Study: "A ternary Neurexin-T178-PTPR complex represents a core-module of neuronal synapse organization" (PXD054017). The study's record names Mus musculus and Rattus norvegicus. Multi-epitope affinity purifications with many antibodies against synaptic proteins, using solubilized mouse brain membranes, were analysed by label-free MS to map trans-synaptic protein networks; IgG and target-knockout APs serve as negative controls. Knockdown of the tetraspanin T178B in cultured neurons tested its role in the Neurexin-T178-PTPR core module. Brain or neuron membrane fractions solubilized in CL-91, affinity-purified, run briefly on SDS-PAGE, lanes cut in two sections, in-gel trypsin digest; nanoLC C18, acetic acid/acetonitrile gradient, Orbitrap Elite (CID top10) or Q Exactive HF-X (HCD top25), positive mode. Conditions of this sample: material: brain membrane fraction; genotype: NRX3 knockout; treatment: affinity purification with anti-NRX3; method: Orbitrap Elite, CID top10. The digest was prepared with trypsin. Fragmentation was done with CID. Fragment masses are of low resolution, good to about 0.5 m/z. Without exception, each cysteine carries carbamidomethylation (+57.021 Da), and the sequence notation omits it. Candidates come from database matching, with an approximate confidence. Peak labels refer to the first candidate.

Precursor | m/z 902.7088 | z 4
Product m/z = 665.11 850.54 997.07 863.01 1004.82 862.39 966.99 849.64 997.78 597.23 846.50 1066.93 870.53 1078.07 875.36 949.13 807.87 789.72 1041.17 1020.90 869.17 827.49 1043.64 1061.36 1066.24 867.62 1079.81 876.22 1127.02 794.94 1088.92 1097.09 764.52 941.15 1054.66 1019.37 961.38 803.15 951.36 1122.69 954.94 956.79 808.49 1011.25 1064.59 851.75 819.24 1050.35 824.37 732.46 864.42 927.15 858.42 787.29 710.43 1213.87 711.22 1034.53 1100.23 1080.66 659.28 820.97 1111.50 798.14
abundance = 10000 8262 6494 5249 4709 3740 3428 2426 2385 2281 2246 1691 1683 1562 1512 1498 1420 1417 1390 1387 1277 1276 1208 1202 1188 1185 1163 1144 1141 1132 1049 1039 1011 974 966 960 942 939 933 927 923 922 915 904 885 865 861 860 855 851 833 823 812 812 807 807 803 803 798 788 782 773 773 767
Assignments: 597.23 b5, 665.11 y21 3+, 710.43 b6, 941.15 b20 2+, 966.99 y32 3+, 997.07 y21 2+, 1004.82 y33 3+, 1041.17 b22 2+, 1097.09 y23 2+
Proposed peptide: (-17.03)-QDALWISTSSAGTGGAEPPALSPAPASPARPVSPAPGR
Confidence in the match: 0.90
Could also be: none close
Modifications: cyclisation to pyroglutamate on the N-terminus
Formula: C158H247N45O52
Calculated monoisotopic mass: 3606.8067 Da
Error: -0.2 ppm
Backbone bonds with an ion: 6 of 37
Organism: Mus musculus
Observed mass: 3606.806 Da
Order not shown by the fragments: Q1-W5, S7-G15, A16-E17, P18-A20, L21-S22, P23-R38